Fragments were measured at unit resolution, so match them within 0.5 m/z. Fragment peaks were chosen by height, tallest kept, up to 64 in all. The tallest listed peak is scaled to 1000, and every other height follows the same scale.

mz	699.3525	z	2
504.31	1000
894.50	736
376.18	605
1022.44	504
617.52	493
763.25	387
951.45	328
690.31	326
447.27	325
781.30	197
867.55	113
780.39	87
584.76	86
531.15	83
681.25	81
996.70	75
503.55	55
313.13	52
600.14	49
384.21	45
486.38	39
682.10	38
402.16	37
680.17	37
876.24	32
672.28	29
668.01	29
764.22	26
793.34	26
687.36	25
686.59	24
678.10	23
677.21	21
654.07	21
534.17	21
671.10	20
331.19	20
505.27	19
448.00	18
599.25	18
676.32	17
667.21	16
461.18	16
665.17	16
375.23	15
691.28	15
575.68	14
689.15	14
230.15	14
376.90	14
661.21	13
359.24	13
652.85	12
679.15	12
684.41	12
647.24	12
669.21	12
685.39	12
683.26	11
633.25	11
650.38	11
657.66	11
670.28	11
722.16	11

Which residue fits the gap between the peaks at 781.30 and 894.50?
It works out to 113.20, which fits leucine or isoleucine (L/I) (residue mass 113.08).

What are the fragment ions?
y2 +DK(+114.04) 376.18; y3 +Q 504.31; y4 +L 617.52; b5 781.30; b6 +L 894.50; b7 +Q 1022.44; y3-H2O 486.38; b5-H2O 763.25; parent-H2O++ 690.31; b5-H2O M+1 764.22

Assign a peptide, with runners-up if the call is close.
(+229.16)-M(+15.99)GVTM(+15.99)LQDK(+114.04)
Chance of being right: 90%
Runners-up: none